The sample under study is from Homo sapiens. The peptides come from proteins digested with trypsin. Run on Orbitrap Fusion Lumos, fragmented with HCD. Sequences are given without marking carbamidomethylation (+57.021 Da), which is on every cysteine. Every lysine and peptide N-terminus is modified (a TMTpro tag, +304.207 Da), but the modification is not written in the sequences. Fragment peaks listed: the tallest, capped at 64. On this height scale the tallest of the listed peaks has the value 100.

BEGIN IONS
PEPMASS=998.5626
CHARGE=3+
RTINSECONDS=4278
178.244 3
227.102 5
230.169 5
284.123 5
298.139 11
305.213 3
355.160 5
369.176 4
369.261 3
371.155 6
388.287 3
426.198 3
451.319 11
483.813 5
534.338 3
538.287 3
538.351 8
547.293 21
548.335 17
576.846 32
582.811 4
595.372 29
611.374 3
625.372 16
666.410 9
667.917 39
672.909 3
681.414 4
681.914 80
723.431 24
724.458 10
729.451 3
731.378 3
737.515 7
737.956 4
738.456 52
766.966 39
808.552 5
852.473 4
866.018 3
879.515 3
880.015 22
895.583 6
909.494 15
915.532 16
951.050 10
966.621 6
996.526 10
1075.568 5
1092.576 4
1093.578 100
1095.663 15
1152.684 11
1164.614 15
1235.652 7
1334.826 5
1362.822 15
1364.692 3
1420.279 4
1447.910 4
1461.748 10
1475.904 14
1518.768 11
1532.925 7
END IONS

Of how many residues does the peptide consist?
Residue count: 23.

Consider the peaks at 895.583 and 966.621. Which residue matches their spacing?
The gap amounts to 71.038; the matching residue is alanine (A) at residue mass 71.037.

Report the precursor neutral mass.
Take the m/z, subtract 1.00728, multiply what remains by 3, and you get 2992.666 Da.

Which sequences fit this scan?
KASAEGPLLGPEAAPSGEGAGSK
Probability correct: 99%

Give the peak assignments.
y9 at 1093.578 | b8++ at 681.914 | b9++ at 738.456 | b10++ at 766.966 | b6++ at 576.846 | y3 at 595.372 | y5 at 723.431 | b12++ at 880.015 | y9++ at 547.293 | b5++ at 548.335 | b7++ at 625.372 | b13++ at 915.532 | b8 at 1362.822 | y10 at 1164.614 | y7 at 909.494 | b5 at 1095.663 | b9 at 1475.904 | b6 at 1152.684 | internal PEA at 298.139 | y14 at 1518.768 | y1 at 451.319 | y8 at 996.526 | y13 at 1461.748 | b14++ at 951.050 | y4 at 666.410 | y2 at 538.351 | b10 at 1532.925 | y11 at 1235.652 | b1 at 737.515 | b4 at 966.621 | internal PSGE at 371.155 | b3 at 895.583 | a8 at 1334.826 | internal AEGP at 355.160 | y9-H2O at 1075.568 | internal PE at 227.102 | internal EGP at 284.123 | b4++ at 483.813 | b2 at 808.552 | y6 at 852.473 | y10++ at 582.811 | internal PEAA at 369.176 | a9 at 1447.910 | y13++ at 731.378 | b8-H2O++ at 672.909 | whole tag at 305.213 | y12 at 1364.692 | y9-H2O++ at 538.287 | b1++ at 369.261 | b9-H2O++ at 729.451

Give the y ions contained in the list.
y1, y2, y3, y4, y5, y6, y7, y8, y9, y10, y11, y12, y13 and y14.

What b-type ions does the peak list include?
b1, b2, b3, b4, b5, b6, b7, b8, b9, b10, b12, b13 and b14.

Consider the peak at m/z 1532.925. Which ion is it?
m/z 1532.925 is assigned as b10, that is, the first 10 residues (KASAEGPLLG), charge 1+.

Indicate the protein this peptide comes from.
Protein cholesin (CHLSN, Q9BRJ6), residues 21 to 43.